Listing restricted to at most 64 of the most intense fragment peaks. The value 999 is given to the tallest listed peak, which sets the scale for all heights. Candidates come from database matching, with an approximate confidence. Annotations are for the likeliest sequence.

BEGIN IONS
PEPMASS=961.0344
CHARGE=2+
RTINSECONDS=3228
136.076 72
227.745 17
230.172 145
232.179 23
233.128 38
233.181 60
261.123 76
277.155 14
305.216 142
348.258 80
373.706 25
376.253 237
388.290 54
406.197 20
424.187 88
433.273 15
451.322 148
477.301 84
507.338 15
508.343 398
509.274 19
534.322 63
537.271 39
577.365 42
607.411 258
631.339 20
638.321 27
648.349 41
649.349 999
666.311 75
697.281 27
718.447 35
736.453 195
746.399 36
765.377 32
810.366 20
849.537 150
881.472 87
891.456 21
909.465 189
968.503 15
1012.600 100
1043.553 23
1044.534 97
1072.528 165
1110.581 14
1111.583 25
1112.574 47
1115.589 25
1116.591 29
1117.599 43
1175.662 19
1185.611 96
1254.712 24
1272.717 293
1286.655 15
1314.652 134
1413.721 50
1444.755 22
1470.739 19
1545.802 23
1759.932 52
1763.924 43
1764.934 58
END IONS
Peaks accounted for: 136.076 (immonium Y); 233.128 (PY-CO internal); 261.123 (PY internal); 277.155 (YL internal); 305.216 (intact tag); 348.258 (a1); 376.253 (b1); 406.197 (YLE internal); 424.187 (PYY internal); 451.322 (y1); 477.301 (b2); 508.343 (y2); 534.322 (b3); 537.271 (PYYL internal); 607.411 (y3); 631.339 (b4-H2O); 649.349 (b4); 666.311 (PYYLE internal); 718.447 (y4-H2O); 736.453 (y4); 746.399 (b5); 849.537 (y5); 881.472 (a6); 891.456 (b6-H2O); 909.465 (b6); 1012.600 (y6); 1044.534 (a7); 1072.528 (b7); 1175.662 (y7); 1185.611 (b8); 1254.712 (y8-H2O); 1272.717 (y8); 1286.655 (a9); 1314.652 (b9); 1413.721 (b10); 1444.755 (y10); 1470.739 (b11); 1545.802 (y11)
Rank 1: (tmtpro)-ATGDPYYLEVGK(tmtpro) [very high]
Molecular formula: C76[13C]14H139N15[15N]4O26
Monoisotopic mass: 1920.0490 Da
Error: +2.7 ppm
Share of listed intensity explained: 83%
Protein: ER degradation-enhancing alpha-mannosidase-like protein 3 (EDEM3, Q9BZQ6)
Position in protein: 416-427
Taxon: Homo sapiens

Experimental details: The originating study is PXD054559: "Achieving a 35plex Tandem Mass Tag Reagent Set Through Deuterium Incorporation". Organism(s): Homo sapiens. Conditions of this sample: material: cells. Protease used: trypsin. These are HCD spectra.